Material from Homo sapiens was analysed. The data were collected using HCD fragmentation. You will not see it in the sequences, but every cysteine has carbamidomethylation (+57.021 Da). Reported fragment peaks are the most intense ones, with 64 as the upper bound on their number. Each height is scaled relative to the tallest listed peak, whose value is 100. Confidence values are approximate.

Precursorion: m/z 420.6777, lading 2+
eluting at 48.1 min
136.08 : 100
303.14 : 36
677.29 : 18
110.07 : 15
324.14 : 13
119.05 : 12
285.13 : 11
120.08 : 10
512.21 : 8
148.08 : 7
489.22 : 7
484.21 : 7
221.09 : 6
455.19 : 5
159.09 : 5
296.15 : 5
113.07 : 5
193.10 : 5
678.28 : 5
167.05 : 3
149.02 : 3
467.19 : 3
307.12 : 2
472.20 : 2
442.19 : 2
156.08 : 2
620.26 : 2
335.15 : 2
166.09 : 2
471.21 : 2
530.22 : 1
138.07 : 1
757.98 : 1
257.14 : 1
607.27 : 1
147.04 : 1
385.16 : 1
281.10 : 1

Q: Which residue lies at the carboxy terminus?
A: Phenylalanine, written F.

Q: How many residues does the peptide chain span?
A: Residues: 6.

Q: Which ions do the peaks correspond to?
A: 166.09 -> y1; 303.14 -> y2; 489.22 -> y3; 620.26 -> y4; 677.29 -> y5; 221.09 -> b2; 148.08 -> y1-18; 285.13 -> y2-18; 471.21 -> y3-18; 193.10 -> a2; 296.15 -> int(WH-28); 324.14 -> int(WH); 455.19 -> int(MWH); 512.21 -> int(GMWH); 110.07 -> immonium H; 120.08 -> immonium F; 136.08 -> immonium Y; 159.09 -> immonium W

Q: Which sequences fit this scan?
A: YGMWHF, high, 99%

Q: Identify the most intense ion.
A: That peak, m/z 136.08, is immonium Y: the immonium ion of tyrosine.

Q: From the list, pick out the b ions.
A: b2.

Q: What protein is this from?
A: NADH dehydrogenase [ubiquinone] 1 alpha subcomplex subunit 10, mitochondrial (NDUFA10, O95299), residues 38 to 43.

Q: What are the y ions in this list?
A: y1, y2, y3, y4 and y5.